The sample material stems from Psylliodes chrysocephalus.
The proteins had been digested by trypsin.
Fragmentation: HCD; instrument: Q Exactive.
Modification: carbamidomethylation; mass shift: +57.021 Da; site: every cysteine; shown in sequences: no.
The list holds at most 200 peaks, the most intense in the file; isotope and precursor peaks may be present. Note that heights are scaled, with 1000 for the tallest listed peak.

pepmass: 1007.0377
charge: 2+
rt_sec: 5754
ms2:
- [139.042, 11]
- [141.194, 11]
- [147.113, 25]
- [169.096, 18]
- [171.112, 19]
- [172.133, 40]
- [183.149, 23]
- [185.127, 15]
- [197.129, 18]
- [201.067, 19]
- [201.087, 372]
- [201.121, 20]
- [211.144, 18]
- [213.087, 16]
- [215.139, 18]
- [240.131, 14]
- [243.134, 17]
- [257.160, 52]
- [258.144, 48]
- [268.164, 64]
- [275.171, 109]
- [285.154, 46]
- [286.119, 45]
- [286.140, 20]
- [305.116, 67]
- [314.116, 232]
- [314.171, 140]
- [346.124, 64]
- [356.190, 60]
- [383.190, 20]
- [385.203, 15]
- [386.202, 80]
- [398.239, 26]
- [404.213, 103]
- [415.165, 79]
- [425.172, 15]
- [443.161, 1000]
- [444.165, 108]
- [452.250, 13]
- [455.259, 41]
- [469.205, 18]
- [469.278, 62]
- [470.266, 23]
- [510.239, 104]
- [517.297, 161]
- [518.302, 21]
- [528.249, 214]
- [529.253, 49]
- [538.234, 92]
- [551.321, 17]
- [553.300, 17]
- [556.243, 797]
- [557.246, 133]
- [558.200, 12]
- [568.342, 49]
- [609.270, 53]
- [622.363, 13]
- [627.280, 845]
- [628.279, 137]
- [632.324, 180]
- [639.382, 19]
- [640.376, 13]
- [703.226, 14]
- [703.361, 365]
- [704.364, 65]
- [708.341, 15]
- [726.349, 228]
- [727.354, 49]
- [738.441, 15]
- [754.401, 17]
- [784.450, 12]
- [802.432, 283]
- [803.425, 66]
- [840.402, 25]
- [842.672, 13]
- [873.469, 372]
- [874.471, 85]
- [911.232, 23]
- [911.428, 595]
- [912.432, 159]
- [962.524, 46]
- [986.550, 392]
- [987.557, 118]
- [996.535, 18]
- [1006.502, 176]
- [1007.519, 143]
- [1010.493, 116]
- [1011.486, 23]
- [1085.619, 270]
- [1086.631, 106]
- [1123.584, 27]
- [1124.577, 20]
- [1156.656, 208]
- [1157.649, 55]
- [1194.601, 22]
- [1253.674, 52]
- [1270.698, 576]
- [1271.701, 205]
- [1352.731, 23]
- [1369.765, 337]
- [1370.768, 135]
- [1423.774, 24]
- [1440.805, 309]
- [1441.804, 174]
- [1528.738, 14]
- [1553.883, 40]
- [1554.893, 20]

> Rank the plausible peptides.
QMAEIAVNAVLAVADLEQK, probability 0.99

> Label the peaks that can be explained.
147.113: y1 | 171.112: int AV | 185.127: int IA | 201.087: int AE | 215.139: int EI-CO | 243.134: int EI | 257.160: y2-H2O | 258.144: y2-NH3 | 275.171: y2 | 285.154: int AVN | 286.140: int VAD | 314.116: b3-NH3 | 314.171: int AEI | 356.190: int AVNA | 386.202: y3-H2O | 398.239: int IAVN | 404.213: y3 | 443.161: b4-NH3 | 444.165: b4-NH3 13C | 517.297: y4 | 518.302: y4 13C | 556.243: b5-NH3 | 557.246: b5-NH3 13C | 627.280: b6-NH3 | 628.279: b6-NH3 13C | 632.324: y5 | 703.361: y6 | 704.364: y6 13C | 726.349: b7-NH3 | 727.354: b7-NH3 13C | 802.432: y7 | 873.469: y8 | 874.471: y8 13C | 911.428: b9-NH3 | 912.432: b9-NH3 13C | 986.550: y9 | 987.557: y9 13C | 1010.493: b10-NH3 | 1085.619: y10 | 1086.631: y10 13C | 1123.584: b11-NH3 | 1156.656: y11 | 1253.674: y12-NH3 | 1270.698: y12 | 1271.701: y12 13C | 1352.731: y13-NH3 | 1369.765: y13 | 1370.768: y13 13C | 1423.774: y14-NH3 | 1440.805: y14 | 1441.804: y14 13C | 1553.883: y15 | 1554.893: y15 13C

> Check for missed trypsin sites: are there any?
It has none.

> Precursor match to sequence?
theoretical_mz=1007.0379; error=-0.2 ppm.